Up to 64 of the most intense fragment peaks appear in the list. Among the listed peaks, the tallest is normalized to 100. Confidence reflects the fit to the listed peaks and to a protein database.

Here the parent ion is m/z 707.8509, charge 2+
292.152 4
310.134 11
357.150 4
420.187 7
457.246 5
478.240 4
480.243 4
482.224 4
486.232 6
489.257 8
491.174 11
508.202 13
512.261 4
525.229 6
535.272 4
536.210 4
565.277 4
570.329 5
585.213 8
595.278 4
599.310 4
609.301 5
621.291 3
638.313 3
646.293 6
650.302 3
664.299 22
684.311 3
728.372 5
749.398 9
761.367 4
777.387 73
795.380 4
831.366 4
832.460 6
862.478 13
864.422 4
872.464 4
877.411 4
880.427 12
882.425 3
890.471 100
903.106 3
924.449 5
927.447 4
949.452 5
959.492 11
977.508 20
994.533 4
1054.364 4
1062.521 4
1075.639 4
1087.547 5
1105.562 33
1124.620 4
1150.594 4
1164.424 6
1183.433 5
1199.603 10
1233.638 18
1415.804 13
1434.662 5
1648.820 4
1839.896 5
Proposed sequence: KYWGEIISQQY 99%
PTMs: none | Chemical formula: C67H95N15O19 | Calculated mass: 1413.6929 Da | Precursor mass error: -4.0 ppm | Intensity explained: 68% | Observed mass: 1413.687 Da | Order not shown by the fragments: K1-W3
Assignments: [(310.134, "y2"), (420.187, "y3-H2O"), (478.240, "b3"), (480.243, "b8-H2O^2+"), (486.232, "internal WGEI"), (489.257, "b8^2+"), (508.202, "y4-NH3"), (525.229, "y4"), (535.272, "b4"), (536.210, "internal YWGE"), (621.291, "y5-NH3"), (638.313, "y5"), (646.293, "b5-H2O"), (664.299, "b5"), (749.398, "a6"), (777.387, "b6"), (862.478, "a7"), (872.464, "b7-H2O"), (880.427, "y7"), (890.471, "b7"), (959.492, "b8-H2O"), (977.508, "b8"), (1087.547, "b9-H2O"), (1105.562, "b9"), (1233.638, "b10")]

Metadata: The analysed material came from Homo sapiens. Conditions of this sample: material: pleural effusion cells; clinical group: epithelioid malignant pleural mesothelioma; extract: HLA class I peptides (W6/32 immunoprecipitation). Digestion: none; peptides measured without protease treatment. Mass spectrometer used: Bruker Daltonics timsTOF series.